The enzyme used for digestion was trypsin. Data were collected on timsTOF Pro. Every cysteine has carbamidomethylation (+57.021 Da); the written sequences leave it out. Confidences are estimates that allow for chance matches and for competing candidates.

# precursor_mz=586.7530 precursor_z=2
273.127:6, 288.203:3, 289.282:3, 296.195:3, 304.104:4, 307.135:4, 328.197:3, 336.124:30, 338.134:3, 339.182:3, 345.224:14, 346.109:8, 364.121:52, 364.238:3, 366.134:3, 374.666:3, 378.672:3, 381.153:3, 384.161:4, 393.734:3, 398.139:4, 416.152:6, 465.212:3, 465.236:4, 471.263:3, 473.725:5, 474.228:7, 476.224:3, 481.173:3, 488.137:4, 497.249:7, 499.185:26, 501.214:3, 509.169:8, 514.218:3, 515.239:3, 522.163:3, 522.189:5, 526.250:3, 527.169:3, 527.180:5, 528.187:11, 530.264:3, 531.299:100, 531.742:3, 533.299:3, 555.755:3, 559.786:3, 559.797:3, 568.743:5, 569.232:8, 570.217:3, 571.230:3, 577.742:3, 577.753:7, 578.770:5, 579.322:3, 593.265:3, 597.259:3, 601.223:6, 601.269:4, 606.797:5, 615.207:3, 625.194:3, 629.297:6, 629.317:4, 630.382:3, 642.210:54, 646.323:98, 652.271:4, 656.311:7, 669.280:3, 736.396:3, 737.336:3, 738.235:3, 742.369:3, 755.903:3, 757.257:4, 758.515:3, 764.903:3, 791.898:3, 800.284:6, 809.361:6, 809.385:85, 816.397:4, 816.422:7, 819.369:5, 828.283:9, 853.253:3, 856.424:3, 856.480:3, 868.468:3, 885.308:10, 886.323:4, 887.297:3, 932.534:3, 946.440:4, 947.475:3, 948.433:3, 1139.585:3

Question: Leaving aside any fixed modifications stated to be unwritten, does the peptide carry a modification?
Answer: Yes, it has cyclisation to pyroglutamate on the N-terminus.

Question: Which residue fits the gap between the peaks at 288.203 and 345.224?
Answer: The observed gap, 57.021, agrees with the residue mass of glycine (G), 57.021.

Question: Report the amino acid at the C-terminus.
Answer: R, arginine.

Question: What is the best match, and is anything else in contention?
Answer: (-17.03)-QDHYDWGLR (confident)

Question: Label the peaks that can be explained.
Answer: [(288.20, "y2"), (328.20, "y3-NH3"), (336.12, "a3"), (345.22, "y3"), (346.11, "b3-H2O"), (364.12, "b3"), (416.15, "internal DHY"), (465.21, "y7-NH3²⁺"), (473.73, "y7²⁺"), (499.19, "a4"), (509.17, "b4-H2O"), (527.18, "b4"), (531.30, "y4"), (577.75, "precursor-H2O²⁺"), (629.30, "y5-NH3"), (642.21, "b5"), (646.32, "y5"), (809.39, "y6"), (828.28, "b6"), (885.31, "b7"), (946.44, "y7")]

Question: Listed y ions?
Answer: y2, y3, y4, y5, y6 and y7.

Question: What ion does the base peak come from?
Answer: That peak, m/z 531.299, is y4: the last 4 residues (WGLR), charge 1+.

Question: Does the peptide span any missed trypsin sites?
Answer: The peptide contains none.

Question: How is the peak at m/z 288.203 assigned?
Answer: The ion y2 gives the peak at m/z 288.203; it corresponds to the last 2 residues (LR), charge 1+.